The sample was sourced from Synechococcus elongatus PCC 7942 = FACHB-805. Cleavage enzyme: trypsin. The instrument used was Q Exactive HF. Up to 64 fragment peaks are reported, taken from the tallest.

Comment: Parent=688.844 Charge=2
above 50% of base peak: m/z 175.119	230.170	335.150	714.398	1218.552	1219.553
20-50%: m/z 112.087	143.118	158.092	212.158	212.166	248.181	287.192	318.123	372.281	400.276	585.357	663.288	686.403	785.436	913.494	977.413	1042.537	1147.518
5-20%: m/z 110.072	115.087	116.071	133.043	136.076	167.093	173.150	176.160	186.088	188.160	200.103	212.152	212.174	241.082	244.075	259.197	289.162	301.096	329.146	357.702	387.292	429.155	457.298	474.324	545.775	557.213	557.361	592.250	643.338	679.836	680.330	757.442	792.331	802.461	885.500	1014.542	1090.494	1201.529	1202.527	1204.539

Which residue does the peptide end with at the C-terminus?
That is arginine (R).

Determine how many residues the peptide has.
The peptide has 10 residues.

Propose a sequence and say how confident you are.
[+229.1629]-GLGQEAQEC[+57.0215]R [99%]

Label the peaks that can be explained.
m/z 175.119: y1
m/z 335.150: y2
m/z 592.250: y4
m/z 663.288: y5
m/z 792.331: y6
m/z 977.413: y8
m/z 1090.494: y9
m/z 287.192: b1
m/z 400.276: b2
m/z 457.298: b3
m/z 585.357: b4
m/z 714.398: b5
m/z 785.436: b6
m/z 913.494: b7
m/z 1042.537: b8
m/z 158.092: y1-NH3
m/z 318.123: y2-NH3
m/z 259.197: a1
m/z 372.281: a2
m/z 557.361: a4
m/z 686.403: a5
m/z 757.442: a6
m/z 885.500: a7
m/z 1014.542: a8
m/z 679.836: p-H2O^2
m/z 680.330: p-NH3^2
m/z 186.088: internal GQ
m/z 200.103: internal AQ
m/z 329.146: internal QEA
m/z 112.087: R-NH3 immonium
m/z 133.043: C(cam) immonium
m/z 230.170: whole tag

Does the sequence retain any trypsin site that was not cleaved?
No missed cleavages.

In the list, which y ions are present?
y1, y2, y4, y5, y6, y8 and y9.